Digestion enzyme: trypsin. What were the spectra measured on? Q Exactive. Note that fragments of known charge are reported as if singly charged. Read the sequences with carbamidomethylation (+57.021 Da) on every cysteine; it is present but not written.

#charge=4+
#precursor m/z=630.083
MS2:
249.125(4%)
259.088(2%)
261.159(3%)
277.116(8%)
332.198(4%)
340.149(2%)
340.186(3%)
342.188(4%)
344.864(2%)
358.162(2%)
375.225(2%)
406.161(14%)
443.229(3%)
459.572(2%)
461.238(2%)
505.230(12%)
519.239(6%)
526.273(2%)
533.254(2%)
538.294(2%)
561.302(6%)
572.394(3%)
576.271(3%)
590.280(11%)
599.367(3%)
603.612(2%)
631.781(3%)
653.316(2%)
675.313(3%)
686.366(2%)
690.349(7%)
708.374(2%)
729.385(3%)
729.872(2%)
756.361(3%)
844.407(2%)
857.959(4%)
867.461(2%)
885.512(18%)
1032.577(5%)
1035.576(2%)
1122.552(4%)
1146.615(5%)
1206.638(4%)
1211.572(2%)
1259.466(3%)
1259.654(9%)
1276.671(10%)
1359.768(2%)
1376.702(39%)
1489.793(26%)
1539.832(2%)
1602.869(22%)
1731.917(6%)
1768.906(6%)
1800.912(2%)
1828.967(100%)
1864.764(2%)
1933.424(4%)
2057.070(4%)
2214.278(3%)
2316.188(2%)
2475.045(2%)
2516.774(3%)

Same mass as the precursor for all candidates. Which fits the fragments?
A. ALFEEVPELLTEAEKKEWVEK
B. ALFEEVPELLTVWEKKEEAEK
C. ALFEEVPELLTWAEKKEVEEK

Chosen: A (ALFEEVPELLTEAEKKEWVEK).

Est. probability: 0.99
Fragment ions: 375.225 y3 +VEK, 561.302 y4 +W, 690.349 y5 +E, 538.294 y8^2 +EKK, 1146.615 y9 +A, 1376.702 y11 +TE, 459.572 y11^3, 1489.793 y12 +L, 1602.869 y13 +L, 1731.917 y14 +E, 1828.967 y15 +P, 2057.070 y17 +EV, 686.366 y17^3, 729.385 y18^3 +E, 332.198 b3 +ALF, 461.238 b4 +E, 590.280 b5 +E, 857.959 y14-17^2, 2316.188 y19-17, 443.229 b4-18, 249.125 internal FE-28, 261.159 internal LF, 277.116 internal FE, 340.149 internal EEV-18, 340.186 internal PEL, 358.162 internal EEV, 406.161 internal FEE, 505.230 internal FEEV